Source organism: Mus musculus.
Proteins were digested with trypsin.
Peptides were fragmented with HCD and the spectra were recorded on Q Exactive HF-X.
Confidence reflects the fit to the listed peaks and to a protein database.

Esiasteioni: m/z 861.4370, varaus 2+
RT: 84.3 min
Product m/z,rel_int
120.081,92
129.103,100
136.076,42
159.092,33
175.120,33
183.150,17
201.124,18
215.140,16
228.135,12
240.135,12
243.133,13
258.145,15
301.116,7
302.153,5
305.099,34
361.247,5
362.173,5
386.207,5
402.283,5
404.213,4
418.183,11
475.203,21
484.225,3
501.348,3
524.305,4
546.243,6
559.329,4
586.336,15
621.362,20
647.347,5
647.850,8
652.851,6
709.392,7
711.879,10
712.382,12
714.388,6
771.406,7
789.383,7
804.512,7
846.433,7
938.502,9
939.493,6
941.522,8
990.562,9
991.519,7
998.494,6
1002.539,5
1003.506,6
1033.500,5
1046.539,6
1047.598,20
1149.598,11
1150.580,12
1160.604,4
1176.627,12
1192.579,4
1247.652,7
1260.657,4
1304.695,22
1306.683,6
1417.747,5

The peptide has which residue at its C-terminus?
R, that is, arginine.

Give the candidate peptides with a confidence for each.
[+42.0106]-MMLGAEGGEGFVVKVR
Certainty: firm

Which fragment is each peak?
F immonium at 120.08, y1 at 175.12, internal GGEG at 301.12, internal MLG at 302.15, b2 at 305.10, y3 at 402.28, b3 at 418.18, b4 at 475.20, y4 at 501.35, y10^2 at 524.31, b5 at 546.24, y13^2 at 652.85, y14^2 at 709.39, y7 at 804.51, y9 at 990.56, y10 at 1047.60, y11 at 1176.63, y12 at 1247.65, y13 at 1304.70

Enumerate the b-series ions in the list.
b2, b3, b4 and b5.